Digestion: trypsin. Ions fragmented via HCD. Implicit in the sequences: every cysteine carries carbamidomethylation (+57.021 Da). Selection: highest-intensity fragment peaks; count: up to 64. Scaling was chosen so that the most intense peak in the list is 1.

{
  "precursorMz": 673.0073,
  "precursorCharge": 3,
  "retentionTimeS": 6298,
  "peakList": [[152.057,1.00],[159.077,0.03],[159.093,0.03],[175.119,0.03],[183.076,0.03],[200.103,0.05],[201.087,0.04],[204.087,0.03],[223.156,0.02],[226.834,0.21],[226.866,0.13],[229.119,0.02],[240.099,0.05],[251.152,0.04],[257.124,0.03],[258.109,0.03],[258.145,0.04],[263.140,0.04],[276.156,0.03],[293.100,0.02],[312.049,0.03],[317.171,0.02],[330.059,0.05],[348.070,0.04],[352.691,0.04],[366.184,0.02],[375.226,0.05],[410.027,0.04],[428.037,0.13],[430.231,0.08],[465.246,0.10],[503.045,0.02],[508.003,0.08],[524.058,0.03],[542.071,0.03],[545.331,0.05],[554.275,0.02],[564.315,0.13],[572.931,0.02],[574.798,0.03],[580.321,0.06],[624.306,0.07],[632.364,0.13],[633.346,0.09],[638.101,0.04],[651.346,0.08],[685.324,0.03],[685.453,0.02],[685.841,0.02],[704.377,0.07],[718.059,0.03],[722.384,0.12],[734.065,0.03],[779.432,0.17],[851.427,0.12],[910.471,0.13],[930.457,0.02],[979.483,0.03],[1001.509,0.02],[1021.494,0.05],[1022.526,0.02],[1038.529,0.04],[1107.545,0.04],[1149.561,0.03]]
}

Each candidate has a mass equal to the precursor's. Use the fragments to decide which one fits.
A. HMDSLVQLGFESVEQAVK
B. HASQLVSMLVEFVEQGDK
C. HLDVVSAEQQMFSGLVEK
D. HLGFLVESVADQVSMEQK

Result: C, HLDVVSAEQQMFSGLVEK.

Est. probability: 99%
Marked peaks:
a2 223.156
b2 251.152
y2-H2O 258.145
y2 276.156
b6-H2O++ 317.171
b7-H2O++ 352.691
y3 375.226
b4 465.246
y5 545.331
b10++ 554.275
b5 564.315
y10-H2O++ 574.798
y6 632.364
b6 651.346
b7-H2O 704.377
b7 722.384
y7 779.432
b8 851.427
y8 910.471
b9 979.483
y9 1038.529
b10 1107.545
y10-NH3 1149.561